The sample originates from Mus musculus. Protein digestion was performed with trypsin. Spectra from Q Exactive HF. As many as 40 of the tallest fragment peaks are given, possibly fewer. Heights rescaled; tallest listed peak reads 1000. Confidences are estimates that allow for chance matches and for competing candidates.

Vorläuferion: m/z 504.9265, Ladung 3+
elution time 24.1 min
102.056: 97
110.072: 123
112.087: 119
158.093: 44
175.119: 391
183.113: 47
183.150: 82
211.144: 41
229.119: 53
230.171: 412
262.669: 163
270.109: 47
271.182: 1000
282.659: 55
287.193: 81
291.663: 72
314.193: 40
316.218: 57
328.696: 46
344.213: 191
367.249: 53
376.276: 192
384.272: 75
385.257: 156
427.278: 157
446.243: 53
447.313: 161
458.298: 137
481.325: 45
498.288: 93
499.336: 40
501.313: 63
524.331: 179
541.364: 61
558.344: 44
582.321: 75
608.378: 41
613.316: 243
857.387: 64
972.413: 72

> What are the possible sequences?
1. (tmt)-GGPGDEDDPLRR (99%)

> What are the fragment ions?
175.119 y1, 271.182 y4(2+), 328.696 y5(2+), 287.193 b1, 344.213 b2, 498.288 b4, 613.316 b5, 857.387 b7, 972.413 b8, 158.093 y1-NH3, 314.193 y2-NH3, 427.278 y3-NH3, 524.331 y4-NH3, 262.669 y4-NH3(2+), 316.218 a2, 183.150 internal-PL-CO, 211.144 internal-PL, 270.109 internal-PGD, 367.249 internal-PLR, 102.056 Imm-E, 112.087 Imm-R-NH3, 230.171 tag ion

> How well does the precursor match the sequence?
Against the calculated m/z of 504.9250, the error is +3.0 ppm.